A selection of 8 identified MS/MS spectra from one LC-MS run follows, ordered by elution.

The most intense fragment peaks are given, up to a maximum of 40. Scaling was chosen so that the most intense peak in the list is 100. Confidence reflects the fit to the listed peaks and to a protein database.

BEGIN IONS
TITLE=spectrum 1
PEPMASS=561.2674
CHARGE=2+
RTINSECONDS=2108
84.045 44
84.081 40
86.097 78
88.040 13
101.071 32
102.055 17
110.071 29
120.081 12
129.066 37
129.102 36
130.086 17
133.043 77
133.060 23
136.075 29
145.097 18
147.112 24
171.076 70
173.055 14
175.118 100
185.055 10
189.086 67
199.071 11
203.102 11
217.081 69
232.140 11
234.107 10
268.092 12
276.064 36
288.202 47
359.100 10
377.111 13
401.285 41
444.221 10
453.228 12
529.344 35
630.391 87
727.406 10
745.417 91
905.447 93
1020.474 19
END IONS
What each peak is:
175.12: y1 +R
288.20: y2 +I
401.29: y3 +L
529.34: y4 +Q
630.39: y5 +T
745.42: y6 +D
905.45: y7 +C[+57.0215]
453.23: y7^2
1020.47: y8 +D
217.08: b2 +TD
377.11: b3 +C[+57.0215]
727.41: y6-18
444.22: y7-18^2
199.07: b2-18
359.10: b3-18
189.09: a2
276.06: int DC[+57.0215]
84.05: Q-17 immonium
86.10: L/I immonium
88.04: D immonium
101.07: Q immonium
133.04: C(cam) immonium
Leading candidate: TDC[+57.0215]DTQLIR (confident, 99%)
Precursor error: +1.8 ppm; Intensity explained: 70%; Residues the ladder does not order: none

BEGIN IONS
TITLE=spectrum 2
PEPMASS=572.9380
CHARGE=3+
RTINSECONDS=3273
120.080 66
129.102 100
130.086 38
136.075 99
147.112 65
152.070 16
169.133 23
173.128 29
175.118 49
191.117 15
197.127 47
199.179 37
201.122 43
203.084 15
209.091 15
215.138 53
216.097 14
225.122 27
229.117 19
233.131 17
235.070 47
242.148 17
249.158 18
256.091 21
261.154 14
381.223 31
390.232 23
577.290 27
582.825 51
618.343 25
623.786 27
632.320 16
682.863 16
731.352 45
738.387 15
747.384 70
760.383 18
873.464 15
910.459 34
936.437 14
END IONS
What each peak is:
147.11: y1 +K
390.23: y4 +SGV
731.35: y7 +PED
623.79: y11^2
129.10: y1-18
130.09: y1-17
225.12: b2-18
215.14: a2
136.08: Y immonium
Leading candidate: ELDLTYNHPEDSGVK (fairly confident, 90%)
Precursor error: -4.7 ppm; Intensity explained: 36%; Residues the ladder does not order: E1-L4, T5-H8, P9-D11, S12-V14

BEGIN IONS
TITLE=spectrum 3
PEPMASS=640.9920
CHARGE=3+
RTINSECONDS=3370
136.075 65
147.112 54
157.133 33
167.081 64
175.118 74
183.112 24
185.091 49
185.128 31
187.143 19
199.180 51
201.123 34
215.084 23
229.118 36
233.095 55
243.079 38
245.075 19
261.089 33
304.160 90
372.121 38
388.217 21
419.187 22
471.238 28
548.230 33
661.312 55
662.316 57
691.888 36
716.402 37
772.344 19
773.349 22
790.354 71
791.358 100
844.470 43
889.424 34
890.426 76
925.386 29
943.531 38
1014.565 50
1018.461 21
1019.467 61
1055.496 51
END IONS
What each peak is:
175.12: y1 +R
716.40: y6
943.53: y8 +VQ
1014.57: y9 +A
691.89: y13^2
136.08: Y immonium
Leading candidate: M[+15.9949]GGNYGPTIAVQNEAVKR (fairly confident, 90%)
Precursor error: +0.9 ppm; Intensity explained: 17%; Residues the ladder does not order: M1-Y5, G6-I9, V11-Q12, N13-K17
Probable second peptide in the scan: EMEVELEDER, 2+, precursor 639.78. Ions: b2 261.09, y2 304.16, y3 419.19, y4 548.23, y5 661.31, y6 790.35, y7 889.42, y8 1018.46

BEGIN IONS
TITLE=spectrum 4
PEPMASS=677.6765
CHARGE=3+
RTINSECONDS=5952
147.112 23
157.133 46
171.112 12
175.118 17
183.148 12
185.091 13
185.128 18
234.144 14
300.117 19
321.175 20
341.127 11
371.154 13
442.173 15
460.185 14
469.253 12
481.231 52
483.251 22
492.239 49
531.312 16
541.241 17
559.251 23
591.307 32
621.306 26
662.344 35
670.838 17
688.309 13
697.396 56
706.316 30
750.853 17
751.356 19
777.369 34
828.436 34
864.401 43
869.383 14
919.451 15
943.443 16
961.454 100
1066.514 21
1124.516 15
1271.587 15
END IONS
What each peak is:
147.11: y1 +K
234.14: y2 +S
321.18: y3 +S
531.31: y5 +PI
919.45: y8 +EVC[+57.0215]
1066.51: y9 +F
697.40: b6
828.44: b7 +M
483.25: b8^2 +H
621.31: b10^2 +FE
670.84: b11^2 +V
750.85: b12^2 +C[+57.0215]
751.36: b12^2 M+1
Leading candidate: RLLAQDMHFEVC[+57.0215]PISSK (confident, 99%)
Precursor error: -0.0 ppm; Intensity explained: 30%; Residues the ladder does not order: R1-D6, P13-I14

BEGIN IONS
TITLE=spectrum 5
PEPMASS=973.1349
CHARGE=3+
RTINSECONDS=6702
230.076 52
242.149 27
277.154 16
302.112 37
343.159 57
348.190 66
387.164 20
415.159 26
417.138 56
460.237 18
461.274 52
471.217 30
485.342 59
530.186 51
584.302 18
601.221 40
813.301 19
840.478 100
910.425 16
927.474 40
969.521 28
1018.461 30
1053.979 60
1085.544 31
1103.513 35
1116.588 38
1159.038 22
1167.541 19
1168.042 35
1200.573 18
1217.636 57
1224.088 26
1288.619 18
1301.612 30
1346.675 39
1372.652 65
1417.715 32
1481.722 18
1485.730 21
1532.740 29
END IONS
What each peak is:
910.43: y16^2
1018.46: y18^2 +SE
1053.98: y19^2 +A
1103.51: y20^2 +V
1167.54: y21^2 +Q
1224.09: y22^2 +L
230.08: b2 +ND
343.16: b3 +L
471.22: b4 +Q
584.30: b5 +L
1301.61: y11-18
1159.04: y21-17^2
1168.04: y21^2 M+1
Leading candidate: NDLQLQVASEGENLSDAEERC[+57.0215]EGLIK (fairly confident, 90%)
Precursor error: +2.0 ppm; Intensity explained: 30%; Residues the ladder does not order: N1-D2, S9-E10, G11-K26

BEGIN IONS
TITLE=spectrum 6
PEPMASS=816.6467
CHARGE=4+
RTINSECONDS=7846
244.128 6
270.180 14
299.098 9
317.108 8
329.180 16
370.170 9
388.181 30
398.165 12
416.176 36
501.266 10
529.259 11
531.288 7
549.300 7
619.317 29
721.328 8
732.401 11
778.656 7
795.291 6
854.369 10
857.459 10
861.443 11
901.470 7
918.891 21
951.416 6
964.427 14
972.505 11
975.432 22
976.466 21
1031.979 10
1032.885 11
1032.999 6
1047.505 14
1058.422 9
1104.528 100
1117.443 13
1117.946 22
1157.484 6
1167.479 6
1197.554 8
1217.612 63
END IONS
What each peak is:
531.29: y5
901.47: y8 +EIQ
972.51: y9 +A
854.37: b14^2
918.89: b15^2 +E
975.43: b16^2 +L
1031.98: b17^2 +L
244.13: y2-17
Leading candidate: RQMENADAERDIYDELLTQAEIQGNVNK (fairly confident, 90%)
Precursor error: +1.6 ppm; Intensity explained: 15%; Residues the ladder does not order: R1-D14, T18-Q19, E21-Q23, G24-K28

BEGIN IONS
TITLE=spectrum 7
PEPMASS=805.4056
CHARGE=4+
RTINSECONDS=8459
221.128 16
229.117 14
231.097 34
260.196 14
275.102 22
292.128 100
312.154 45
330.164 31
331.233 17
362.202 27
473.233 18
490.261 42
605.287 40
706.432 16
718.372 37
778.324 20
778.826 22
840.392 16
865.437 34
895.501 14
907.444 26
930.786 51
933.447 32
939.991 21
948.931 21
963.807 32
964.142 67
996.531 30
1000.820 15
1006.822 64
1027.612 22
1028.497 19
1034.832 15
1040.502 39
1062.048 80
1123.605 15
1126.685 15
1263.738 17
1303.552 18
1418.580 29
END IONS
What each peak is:
362.20: y4
490.26: y5 +Q
605.29: y6 +D
718.37: y7 +L
865.44: y8 +F
1028.50: y9 +Y
1303.55: y11 +DC[+57.0215]
1418.58: y12 +D
778.32: y13^2 +H
930.79: y24^3
963.81: y25^3 +V
1006.82: y26^3 +E
1040.50: y27^3 +T
330.16: b3 +VTE
473.23: y5-17
312.15: b3-18
229.12: int EV
231.10: int TE
778.83: y13^2 M+1
964.14: y25^3 M+1
Leading candidate: VTEVATRPLIQDLLNHDDC[+57.0215]YFLDQGGTK (fairly confident, 90%)
Precursor error: +6.8 ppm; Intensity explained: 57%; Residues the ladder does not order: A5-N15, D18-C19, G25-K28

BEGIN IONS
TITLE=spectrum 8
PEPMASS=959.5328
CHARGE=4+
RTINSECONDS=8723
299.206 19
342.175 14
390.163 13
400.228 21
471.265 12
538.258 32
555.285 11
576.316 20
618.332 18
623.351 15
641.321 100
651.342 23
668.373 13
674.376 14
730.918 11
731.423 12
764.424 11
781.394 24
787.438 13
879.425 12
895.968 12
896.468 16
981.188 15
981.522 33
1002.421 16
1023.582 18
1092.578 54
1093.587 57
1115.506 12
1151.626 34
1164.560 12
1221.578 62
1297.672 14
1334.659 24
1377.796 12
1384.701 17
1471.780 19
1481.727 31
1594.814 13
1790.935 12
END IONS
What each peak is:
641.32: y7
879.43: y9 +TH
1164.56: y12 +ADV
1221.58: y13 +G
1334.66: y14 +L
1481.73: y15 +F
1594.81: y16 +I
1790.94: y18 +PV
895.97: y18^2
981.19: y28^3
555.29: b6
668.37: b7 +I
538.26: b6-17
651.34: b7-17
764.42: b8-17
342.18: int NNI
896.47: y18^2 M+1
981.52: y28^3 M+1
Leading candidate: LGGVNNILLPQGRPLVFQQPVIFLGADVTHPPAGDGK (fairly confident, 90%)
Precursor error: +2.0 ppm; Intensity explained: 50%; Residues the ladder does not order: L1-N6, P10-Q19, P20-V21, A26-V28, T29-H30, P31-K37

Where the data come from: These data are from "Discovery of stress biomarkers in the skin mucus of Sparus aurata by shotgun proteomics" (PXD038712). Biological source: Sparus aurata. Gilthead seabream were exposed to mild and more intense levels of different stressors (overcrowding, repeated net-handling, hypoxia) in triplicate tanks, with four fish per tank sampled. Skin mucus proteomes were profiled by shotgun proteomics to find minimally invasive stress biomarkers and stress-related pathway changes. Conditions of this sample: material: skin mucus; treatment: hypoxia. enzyme=trypsin. Spectrometer: Q Exactive.